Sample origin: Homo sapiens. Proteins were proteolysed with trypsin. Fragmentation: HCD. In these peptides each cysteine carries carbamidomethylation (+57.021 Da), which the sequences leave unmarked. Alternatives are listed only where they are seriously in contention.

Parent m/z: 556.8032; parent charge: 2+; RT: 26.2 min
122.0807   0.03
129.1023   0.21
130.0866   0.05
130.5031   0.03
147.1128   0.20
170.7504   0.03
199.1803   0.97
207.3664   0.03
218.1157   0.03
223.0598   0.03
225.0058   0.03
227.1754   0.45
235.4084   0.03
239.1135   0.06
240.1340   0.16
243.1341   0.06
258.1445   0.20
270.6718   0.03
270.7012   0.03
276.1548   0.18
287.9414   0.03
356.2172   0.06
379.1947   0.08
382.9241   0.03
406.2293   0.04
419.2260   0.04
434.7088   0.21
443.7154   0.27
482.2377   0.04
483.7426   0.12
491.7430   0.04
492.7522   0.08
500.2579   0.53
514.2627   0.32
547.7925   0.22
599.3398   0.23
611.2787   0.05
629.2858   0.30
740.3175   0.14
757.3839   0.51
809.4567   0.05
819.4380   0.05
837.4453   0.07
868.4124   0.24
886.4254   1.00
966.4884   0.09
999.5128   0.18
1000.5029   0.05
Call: LLEKDTHEK (confidence 99%)
Formula: C48H81N13O17
Theoretical neutral mass: 1111.5873 Da
Precursor error: +4.0 ppm
Explained intensity: 89%
Protein: RUN and FYVE domain-containing protein 1 (RUFY1, Q96T51)
Measured neutral mass: 1111.592 Da
Fragment ions:
| m/z | ion |
|---|---|
| 147.1128 | y1 |
| 276.1548 | y2 |
| 514.2627 | y4 |
| 629.2858 | y5 |
| 757.3839 | y6 |
| 379.1947 | y6^2 |
| 886.4254 | y7 |
| 443.7154 | y7^2 |
| 999.5128 | y8 |
| 500.2579 | y8^2 |
| 227.1754 | b2 |
| 356.2172 | b3 |
| 599.3398 | b5 |
| 837.4453 | b7 |
| 419.2260 | b7^2 |
| 966.4884 | b8 |
| 483.7426 | b8^2 |
| 129.1023 | y1-H2O |
| 130.0866 | y1-NH3 |
| 258.1445 | y2-H2O |
| 611.2787 | y5-H2O |
| 868.4124 | y7-H2O |
| 434.7088 | y7-H2O^2 |
| 491.7430 | y8-NH3^2 |
| 819.4380 | b7-H2O |
| 199.1803 | a2 |
| 547.7925 | parent-H2O^2 |
| 239.1135 | internal TH |
| 243.1341 | internal LE |
| 482.2377 | internal KDTH |